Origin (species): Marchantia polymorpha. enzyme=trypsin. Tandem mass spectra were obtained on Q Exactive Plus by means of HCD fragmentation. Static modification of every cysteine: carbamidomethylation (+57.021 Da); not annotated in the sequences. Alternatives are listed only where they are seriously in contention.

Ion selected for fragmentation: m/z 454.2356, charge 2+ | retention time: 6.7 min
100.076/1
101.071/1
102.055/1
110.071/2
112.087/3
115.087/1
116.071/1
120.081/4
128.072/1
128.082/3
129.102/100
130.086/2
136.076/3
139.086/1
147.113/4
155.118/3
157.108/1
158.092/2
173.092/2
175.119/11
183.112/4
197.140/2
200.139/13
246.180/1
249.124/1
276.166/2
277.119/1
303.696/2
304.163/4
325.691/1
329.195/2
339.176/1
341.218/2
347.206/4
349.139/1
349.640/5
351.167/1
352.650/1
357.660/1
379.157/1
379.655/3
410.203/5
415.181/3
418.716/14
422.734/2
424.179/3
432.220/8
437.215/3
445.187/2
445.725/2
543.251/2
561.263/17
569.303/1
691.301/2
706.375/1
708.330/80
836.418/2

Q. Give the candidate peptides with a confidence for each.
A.
- AKFEQER: 99%

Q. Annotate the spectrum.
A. 175.119 is y1 | 304.163 is y2 | 432.220 is y3 | 561.263 is y4 | 708.330 is y5 | 836.418 is y6 | 418.716 is y6^2 | 200.139 is b2 | 347.206 is b3 | 157.108 is y1-H2O | 158.092 is y1-NH3 | 543.251 is y4-H2O | 691.301 is y5-NH3 | 410.203 is y6-NH3^2 | 183.112 is b2-NH3 | 329.195 is b3-H2O | 445.725 is prec-NH3^2 | 249.124 is internal FE-CO | 277.119 is internal FE | 101.071 is immonium Q | 102.055 is immonium E | 112.087 is immonium R-NH3 | 120.081 is immonium F

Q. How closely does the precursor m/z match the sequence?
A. The calculated m/z is 454.2352, so the error is +0.8 ppm.

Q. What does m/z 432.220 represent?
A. Peak at m/z 432.220, assigned y3: the last 3 residues (QER), charge 1+.

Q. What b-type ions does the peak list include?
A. b2 and b3.